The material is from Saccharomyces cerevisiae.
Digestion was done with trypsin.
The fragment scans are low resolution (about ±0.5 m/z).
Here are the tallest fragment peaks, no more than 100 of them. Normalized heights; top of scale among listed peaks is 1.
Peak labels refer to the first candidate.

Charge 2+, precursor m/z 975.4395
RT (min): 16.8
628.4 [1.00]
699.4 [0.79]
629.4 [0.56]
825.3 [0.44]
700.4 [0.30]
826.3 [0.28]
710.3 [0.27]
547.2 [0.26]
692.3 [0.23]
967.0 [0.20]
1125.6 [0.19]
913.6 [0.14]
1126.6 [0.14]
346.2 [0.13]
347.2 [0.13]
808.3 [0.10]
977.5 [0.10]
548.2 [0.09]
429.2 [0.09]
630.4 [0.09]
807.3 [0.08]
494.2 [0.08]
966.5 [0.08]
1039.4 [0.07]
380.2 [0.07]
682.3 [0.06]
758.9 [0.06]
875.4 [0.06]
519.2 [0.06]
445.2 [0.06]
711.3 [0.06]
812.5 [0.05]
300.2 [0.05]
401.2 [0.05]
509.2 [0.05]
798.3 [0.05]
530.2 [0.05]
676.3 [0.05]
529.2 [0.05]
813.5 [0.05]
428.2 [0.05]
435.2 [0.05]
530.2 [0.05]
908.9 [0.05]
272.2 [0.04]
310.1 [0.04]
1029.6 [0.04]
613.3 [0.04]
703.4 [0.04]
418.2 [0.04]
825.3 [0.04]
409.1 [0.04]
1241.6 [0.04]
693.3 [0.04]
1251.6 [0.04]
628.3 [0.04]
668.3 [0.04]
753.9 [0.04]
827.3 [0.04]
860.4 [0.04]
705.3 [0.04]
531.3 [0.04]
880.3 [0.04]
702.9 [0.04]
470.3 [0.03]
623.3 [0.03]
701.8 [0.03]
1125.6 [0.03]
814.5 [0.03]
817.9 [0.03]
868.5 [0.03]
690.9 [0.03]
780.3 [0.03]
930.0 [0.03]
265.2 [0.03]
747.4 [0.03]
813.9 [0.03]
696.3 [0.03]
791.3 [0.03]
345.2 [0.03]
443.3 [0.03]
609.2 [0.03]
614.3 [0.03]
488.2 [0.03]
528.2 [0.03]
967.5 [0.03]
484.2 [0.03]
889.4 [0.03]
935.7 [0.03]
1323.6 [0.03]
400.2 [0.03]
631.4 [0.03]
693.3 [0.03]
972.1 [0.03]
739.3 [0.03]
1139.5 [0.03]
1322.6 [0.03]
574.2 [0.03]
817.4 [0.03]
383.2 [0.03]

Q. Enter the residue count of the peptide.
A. 18 residues long.

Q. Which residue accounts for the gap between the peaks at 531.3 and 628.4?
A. The gap comes to 97.1. The residue that fits is proline (P), residue mass 97.1.

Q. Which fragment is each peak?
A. 300.2 is b3-NH3, 347.2 is y3, 418.2 is a4, 428.2 is b4-H2O, 429.2 is b4-NH3, 443.3 is y4-NH3, 519.2 is a5, 529.2 is b5-H2O, 530.2 is b5-NH3, 531.3 is y5, 547.2 is b5, 548.2 is b5 M+1, 628.4 is y6, 692.3 is b6-H2O, 699.4 is y7, 700.4 is y7 M+1, 710.3 is b6, 711.3 is b6 M+1, 807.3 is b7-H2O, 808.3 is b7-NH3, 812.5 is y8, 825.3 is b7, 826.3 is b7 M+1, 913.6 is y9, 1125.6 is y11, 1126.6 is y11 M+1, 1251.6 is b11, 1322.6 is b12

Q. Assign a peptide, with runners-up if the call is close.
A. SNDETYDPDTLAPALDGR (confidence 0.98)

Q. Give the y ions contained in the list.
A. y3, y5, y6, y7, y8, y9 and y11.

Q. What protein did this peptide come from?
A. Vacuolar amino acid transporter 1 (AVT1, P47082), residues 95 to 112.

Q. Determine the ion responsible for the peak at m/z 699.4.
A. m/z 699.4: y7, the last 7 residues (APALDGR), charge 1+.